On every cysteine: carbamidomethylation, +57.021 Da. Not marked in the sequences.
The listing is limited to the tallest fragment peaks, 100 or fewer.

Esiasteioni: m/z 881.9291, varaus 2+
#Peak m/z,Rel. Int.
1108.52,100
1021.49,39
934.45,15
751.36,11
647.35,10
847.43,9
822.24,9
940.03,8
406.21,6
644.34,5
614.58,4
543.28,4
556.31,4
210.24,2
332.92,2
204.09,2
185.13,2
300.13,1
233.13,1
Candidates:
* IAEGGGGISSSAEAGISSGR - strong, 90%
PTMs: none
Precursor error: -3.2 ppm
Cleavages seen: 7 of 19
Organism: Chlamydomonas reinhardtii
Stretches of unproven order: I1-A2, E3-I8, A12-E13, A14-I16, S17-R20
Matched peaks:
ion	m/z
b2+	185.13
y4+	406.21
y7+	647.35
y9+	847.43
y10+	934.45
y11+	1021.49
y12+	1108.52

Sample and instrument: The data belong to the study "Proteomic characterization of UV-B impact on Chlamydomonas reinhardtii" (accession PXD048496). Sample source (organism): Chlamydomonas reinhardtii. The sample: material: cells, membrane-enriched pellet; treatment: UV-B; time: 16 h; medium: High Salt Medium. Digested with trypsin. Data were collected on Q Exactive HF.